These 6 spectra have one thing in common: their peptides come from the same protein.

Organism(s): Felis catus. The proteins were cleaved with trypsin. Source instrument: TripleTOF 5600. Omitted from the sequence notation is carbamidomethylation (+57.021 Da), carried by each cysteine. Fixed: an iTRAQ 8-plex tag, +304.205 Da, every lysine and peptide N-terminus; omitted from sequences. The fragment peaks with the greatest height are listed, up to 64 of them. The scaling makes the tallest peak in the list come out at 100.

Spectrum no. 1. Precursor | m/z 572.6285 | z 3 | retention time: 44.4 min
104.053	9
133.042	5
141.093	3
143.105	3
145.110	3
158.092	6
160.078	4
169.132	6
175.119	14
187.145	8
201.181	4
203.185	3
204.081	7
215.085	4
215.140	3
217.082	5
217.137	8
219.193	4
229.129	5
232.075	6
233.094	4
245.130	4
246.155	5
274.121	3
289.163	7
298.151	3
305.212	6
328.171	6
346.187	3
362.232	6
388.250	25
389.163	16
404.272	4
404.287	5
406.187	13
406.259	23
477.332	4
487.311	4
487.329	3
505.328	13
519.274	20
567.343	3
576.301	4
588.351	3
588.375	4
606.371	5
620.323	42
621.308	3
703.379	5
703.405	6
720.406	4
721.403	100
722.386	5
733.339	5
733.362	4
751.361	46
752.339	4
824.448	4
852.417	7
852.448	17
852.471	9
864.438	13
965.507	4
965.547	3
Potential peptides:
1. TVTDMLMTICAR, probability 99%
Labelled peaks:
immonium M	104.053
immonium C(cam)	133.042
y1-NH3	158.092
y1	175.119
internal TI-CO	187.145
internal CA-CO	204.081
internal MT-H2O	215.085
internal TI	215.140
internal TD	217.082
internal ML-CO	217.137
y2-NH3	229.129
internal CA	232.075
internal MT	233.094
internal ML	245.130
y2	246.155
internal IC	274.121
whole tag	305.212
y3-NH3	389.163
y3	406.187
b1	406.259
a2	477.332
b2-H2O	487.311
b2	505.328
y4	519.274
b3-H2O	588.375
b3	606.371
y5	620.323
b4-H2O	703.405
b4	721.403
y6-H2O	733.339
y6	751.361
a5	824.448
b5	852.448
y7	864.438
b6	965.547

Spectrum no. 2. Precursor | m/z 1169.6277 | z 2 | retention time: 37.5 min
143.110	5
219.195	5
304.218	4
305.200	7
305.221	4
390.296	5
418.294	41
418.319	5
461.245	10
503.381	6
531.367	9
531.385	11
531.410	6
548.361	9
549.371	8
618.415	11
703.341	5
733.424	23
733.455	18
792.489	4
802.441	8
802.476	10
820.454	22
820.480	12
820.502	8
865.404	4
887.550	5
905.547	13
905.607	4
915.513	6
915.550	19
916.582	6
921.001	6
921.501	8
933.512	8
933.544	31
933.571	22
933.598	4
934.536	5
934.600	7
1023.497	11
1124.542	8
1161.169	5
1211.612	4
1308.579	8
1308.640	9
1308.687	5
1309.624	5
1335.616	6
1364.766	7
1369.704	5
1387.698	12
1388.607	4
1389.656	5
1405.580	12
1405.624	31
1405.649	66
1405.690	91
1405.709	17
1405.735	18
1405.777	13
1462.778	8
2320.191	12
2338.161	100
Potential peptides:
1. LLSDSLPPSTGTFQEAQSR, probability 99%
Labelled peaks:
a1	390.296
b1	418.294
y4	461.245
a2	503.381
b2	531.385
b3	618.415
y13(2+)	703.341
b4	733.455
b5-H2O	802.476
b5	820.480
y7	865.404
b6-H2O	915.550
b6	933.544
y9	1023.497
y10	1124.542
y12	1308.640
y13	1405.690

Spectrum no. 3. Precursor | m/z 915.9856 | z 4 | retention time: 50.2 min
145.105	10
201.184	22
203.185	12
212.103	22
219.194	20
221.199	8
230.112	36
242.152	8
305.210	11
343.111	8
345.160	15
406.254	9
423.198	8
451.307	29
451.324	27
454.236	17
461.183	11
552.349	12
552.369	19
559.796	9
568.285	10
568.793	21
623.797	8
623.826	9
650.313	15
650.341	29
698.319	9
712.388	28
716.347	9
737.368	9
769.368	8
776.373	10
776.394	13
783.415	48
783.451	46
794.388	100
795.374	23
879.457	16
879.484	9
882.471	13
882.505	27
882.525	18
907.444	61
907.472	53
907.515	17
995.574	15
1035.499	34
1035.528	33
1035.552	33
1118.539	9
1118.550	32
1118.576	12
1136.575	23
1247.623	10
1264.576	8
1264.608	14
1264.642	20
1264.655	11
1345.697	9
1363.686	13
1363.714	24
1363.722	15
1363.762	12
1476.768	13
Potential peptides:
1. TEDSGLQTQVIAAATQCALSTSQLVACTK, probability 99%
Labelled peaks:
internal LQ	242.152
internal CAL	345.160
b1	406.254
y1	451.324
internal ATQC	461.183
y2	552.369
b3	650.341
y3	712.388
b4	737.368
b5-H2O	776.373
y12-NH3(2+)	783.415
y4	783.451
b5	794.388
y5	882.505
b6	907.472
y6	995.574
b7	1035.528
b8-H2O	1118.576
b8	1136.575
b9-NH3	1247.623
b9	1264.642
b10-H2O	1345.697
b10	1363.714
b11	1476.768

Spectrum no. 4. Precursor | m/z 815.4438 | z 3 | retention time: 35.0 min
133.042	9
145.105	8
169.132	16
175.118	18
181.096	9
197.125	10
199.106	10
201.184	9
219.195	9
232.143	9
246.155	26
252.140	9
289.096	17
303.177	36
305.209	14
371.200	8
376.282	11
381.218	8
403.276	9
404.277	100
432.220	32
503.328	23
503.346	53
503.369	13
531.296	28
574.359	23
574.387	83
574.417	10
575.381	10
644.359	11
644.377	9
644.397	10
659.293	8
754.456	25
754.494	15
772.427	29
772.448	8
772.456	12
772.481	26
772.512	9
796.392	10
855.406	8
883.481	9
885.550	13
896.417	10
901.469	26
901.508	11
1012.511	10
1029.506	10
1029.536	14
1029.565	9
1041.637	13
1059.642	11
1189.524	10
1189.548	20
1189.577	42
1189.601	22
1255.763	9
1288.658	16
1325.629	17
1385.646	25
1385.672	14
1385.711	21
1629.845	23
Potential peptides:
1. VVAPTISSPVCQEQLVEAGR, probability 99%
Labelled peaks:
immonium C(cam)	133.042
y1	175.118
internal PT-H2O	181.096
internal PT	199.106
y2	232.143
internal CQ	289.096
y3	303.177
a1	376.282
b1	404.277
y4	432.220
b2	503.346
y5	531.296
b3	574.387
y6	644.377
y7	772.427
b5	772.481
y8-H2O	883.481
y8	901.469
y9-NH3	1012.511
y9	1029.536
b8-H2O	1041.637
b8	1059.642
y10	1189.577
b10	1255.763
y12	1385.672

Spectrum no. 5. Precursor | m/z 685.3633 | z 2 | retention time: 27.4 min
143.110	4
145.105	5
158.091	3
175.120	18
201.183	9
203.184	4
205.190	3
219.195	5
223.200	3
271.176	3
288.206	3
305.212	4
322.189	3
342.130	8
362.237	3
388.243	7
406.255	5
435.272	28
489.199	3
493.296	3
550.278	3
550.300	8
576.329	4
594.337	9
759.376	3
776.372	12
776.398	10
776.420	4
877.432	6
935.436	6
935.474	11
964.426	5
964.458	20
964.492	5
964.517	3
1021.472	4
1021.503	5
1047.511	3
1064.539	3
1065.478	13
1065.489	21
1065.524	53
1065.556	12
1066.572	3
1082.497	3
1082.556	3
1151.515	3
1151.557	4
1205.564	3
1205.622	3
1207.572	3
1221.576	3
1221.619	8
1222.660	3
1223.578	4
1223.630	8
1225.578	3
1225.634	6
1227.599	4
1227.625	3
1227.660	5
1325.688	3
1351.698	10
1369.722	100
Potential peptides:
1. TSTPEDFIR, probability 99%
Labelled peaks:
y1-NH3	158.091
y1	175.120
y2-NH3	271.176
y2	288.206
whole tag	305.212
internal PED	342.130
b1	406.255
y3	435.272
internal PEDF	489.199
b2	493.296
y4	550.300
b3-H2O	576.329
b3	594.337
y6-NH3	759.376
y6	776.398
y7	877.432
b6	935.474
y8	964.458
b7-H2O	1064.539
precursor	1369.722

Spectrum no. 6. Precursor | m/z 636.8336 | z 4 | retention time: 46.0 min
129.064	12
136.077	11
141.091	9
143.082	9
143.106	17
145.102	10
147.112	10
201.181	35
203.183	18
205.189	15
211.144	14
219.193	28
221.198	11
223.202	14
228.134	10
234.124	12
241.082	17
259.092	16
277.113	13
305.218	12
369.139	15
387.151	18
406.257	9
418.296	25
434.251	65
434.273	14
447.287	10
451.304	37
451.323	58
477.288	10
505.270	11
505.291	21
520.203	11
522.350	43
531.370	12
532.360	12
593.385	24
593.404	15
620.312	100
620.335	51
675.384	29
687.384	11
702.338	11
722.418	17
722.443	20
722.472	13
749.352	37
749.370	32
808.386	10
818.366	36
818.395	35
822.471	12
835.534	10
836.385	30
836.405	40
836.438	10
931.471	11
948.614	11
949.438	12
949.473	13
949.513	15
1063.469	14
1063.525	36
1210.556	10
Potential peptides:
1. EADESLNFEEQILEAAK, probability 99%
Labelled peaks:
internal EEQ-H2O	369.139
internal EEQ	387.151
a1	406.257
b1	434.251
y1	451.323
a2	477.288
b2	505.291
internal NFEE	520.203
y2	522.350
y3	593.385
b3	620.312
y4	722.443
b4	749.370
b5-H2O	818.395
y5	835.534
b5	836.385
b6-H2O	931.471
y6	948.614
b6	949.473
b7	1063.525

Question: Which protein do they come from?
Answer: Talin 1 (TLN1, A0ABI7X3Y4).